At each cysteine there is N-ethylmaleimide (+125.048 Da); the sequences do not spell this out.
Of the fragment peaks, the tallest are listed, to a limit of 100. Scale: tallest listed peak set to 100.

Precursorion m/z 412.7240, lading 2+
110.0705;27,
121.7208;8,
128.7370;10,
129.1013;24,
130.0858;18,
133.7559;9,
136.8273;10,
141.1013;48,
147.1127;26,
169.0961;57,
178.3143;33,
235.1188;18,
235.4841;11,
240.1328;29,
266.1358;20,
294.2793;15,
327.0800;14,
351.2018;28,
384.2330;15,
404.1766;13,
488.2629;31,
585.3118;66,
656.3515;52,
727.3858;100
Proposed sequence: PAAPHGFK
Reliability: 0.99
Molecular formula: C39H57N11O9 | Theoretical neutral mass: 823.4341 Da | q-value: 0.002 | Order not shown by the fragments: none
Peaks accounted for: y1 at 147.11 | y3 at 351.20 | y4 at 488.26 | y5 at 585.31 | y6 at 656.35 | y7 at 727.39 | b2 at 169.10 | b3 at 240.13 | b6 2+ at 266.14 | y1-H2O at 129.10 | y1-NH3 at 130.09 | a2 at 141.10 | internal-PH at 235.12 | imm H at 110.07

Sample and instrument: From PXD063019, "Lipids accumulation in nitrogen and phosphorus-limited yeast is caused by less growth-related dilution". Species listed for the study: Yarrowia lipolytica and Rhodotorula toruloides. Conditions of this sample: strain: IFO0880; material: cells; method: label-free data-dependent acquisition, Orbitrap Fusion Lumos. Peptides were produced with trypsin as the protease. The data were collected using HCD fragmentation.